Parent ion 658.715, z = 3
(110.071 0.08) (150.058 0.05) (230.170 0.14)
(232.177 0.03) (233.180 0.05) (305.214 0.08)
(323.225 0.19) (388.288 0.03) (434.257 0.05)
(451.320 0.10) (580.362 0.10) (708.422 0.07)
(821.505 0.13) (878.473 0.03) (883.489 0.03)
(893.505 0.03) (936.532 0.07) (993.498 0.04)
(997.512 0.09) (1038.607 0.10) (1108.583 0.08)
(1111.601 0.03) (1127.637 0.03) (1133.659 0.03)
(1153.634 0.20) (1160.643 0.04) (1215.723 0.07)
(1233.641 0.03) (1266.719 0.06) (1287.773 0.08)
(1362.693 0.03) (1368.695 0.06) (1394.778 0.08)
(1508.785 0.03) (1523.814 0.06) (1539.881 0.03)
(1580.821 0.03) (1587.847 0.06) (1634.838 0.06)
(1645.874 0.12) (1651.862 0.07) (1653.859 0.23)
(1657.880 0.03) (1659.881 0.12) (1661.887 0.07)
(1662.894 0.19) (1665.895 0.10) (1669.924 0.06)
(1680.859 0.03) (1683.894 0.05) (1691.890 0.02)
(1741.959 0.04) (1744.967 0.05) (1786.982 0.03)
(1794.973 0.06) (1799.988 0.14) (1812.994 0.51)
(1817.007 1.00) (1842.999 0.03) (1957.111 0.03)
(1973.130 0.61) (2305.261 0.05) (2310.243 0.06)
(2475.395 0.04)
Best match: [+304.2071]-EK[+304.2071]GDDLQEK[+304.2071]
Match probability: 0.99
Close rivals: none close
Modifications: a TMTpro tag on the N-terminus, a TMTpro tag on K2 and a TMTpro tag on K9 | Chemical formula: C67[13C]21H147N15[15N]6O28 | Monoisotopic mass: 1973.1251 Da | Matched intensity: 19% | Backbone bonds with an ion: 7 of 8 | Precursor neutral mass: 1973.123 Da
Ion assignments:
1153.634: b5
821.505: y4
451.320: y1
1038.607: b4
580.362: y2
1394.778: b7
305.214: intact tag
1108.583: y7
936.532: y5
708.422: y3
1266.719: b6
1523.814: b8
434.257: b1

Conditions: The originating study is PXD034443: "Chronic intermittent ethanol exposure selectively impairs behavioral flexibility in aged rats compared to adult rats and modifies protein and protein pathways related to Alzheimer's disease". The sample is from Rattus norvegicus. Recorded for this sample: material: hippocampus; time: young adult (8 weeks old at start); tmt mix: ethanol gavage and water gavage rats; fraction: 20. The enzyme used for digestion was trypsin. Measured on Q Exactive HF.